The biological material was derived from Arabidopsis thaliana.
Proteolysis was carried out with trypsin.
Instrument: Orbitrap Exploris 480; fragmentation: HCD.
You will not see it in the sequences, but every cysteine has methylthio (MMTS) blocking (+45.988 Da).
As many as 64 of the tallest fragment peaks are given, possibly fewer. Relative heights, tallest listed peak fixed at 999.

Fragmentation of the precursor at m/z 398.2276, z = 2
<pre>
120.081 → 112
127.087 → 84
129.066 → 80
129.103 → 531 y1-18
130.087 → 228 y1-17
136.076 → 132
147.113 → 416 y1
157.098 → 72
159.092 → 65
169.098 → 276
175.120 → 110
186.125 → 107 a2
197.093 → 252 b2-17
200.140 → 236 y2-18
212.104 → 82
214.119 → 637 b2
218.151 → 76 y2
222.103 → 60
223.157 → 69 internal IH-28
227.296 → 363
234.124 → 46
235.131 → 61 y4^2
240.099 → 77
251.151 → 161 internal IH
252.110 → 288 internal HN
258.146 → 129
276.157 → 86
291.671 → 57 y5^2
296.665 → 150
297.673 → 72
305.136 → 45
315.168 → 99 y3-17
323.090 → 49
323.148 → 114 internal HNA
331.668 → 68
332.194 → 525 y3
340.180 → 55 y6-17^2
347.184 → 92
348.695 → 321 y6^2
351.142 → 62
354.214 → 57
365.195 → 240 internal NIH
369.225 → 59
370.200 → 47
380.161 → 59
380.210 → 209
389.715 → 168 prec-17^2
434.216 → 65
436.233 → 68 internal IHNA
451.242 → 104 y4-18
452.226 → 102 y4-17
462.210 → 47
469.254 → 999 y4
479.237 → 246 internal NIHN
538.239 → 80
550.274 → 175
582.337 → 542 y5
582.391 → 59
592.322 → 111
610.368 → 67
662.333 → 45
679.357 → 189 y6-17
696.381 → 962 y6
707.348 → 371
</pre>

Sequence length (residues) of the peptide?
A total of 7 residues.

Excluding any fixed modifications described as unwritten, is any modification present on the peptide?
No modifications to list.

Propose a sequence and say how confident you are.
1. VNIHNAK	secure, 99%

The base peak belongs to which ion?
The signal at m/z 469.254 corresponds to y4, namely the last 4 residues (HNAK), charge 1+.